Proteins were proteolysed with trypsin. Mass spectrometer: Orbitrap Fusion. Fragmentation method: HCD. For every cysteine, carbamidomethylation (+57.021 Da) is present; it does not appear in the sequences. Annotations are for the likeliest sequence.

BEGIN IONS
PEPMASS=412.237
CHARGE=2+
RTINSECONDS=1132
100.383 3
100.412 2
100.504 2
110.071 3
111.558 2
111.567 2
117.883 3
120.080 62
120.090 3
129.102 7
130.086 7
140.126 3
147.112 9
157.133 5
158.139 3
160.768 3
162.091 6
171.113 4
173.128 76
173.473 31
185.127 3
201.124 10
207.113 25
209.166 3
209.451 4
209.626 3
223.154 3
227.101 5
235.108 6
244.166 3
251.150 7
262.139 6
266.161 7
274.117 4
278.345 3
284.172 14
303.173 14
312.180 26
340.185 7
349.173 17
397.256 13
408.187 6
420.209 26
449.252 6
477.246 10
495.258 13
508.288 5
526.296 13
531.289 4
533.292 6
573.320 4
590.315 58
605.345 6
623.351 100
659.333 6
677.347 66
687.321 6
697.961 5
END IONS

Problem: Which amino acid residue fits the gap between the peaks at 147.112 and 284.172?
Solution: The interval measures 137.060 and matches histidine (H), residue mass 137.059.

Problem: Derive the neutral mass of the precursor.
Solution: 822.459 Da, found by subtracting 1.00728 from the m/z and multiplying the difference by 2.

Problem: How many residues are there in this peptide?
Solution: 7 amino acid residues.

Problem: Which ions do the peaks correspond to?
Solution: 147.112 y1, 284.172 y2, 397.256 y3, 526.296 y4, 623.351 y5, 312.180 y5^2, 201.124 b2, 129.102 y1-H2O, 130.086 y1-NH3, 266.161 y2-H2O, 508.288 y4-H2O, 605.345 y5-H2O, 303.173 y5-H2O^2, 173.128 a2, 340.185 IPE internal, 477.246 PELH internal, 110.071 imm H

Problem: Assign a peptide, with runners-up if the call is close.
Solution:
* SIPELHK (prob. 0.98)
Apparently also in the isolation window: FSGLASDK/2 at m/z 412.71, with 235.108 b2, 262.139 y2, 349.173 y3, 420.209 y4, 533.292 y5, 590.315 y6, 677.347 y7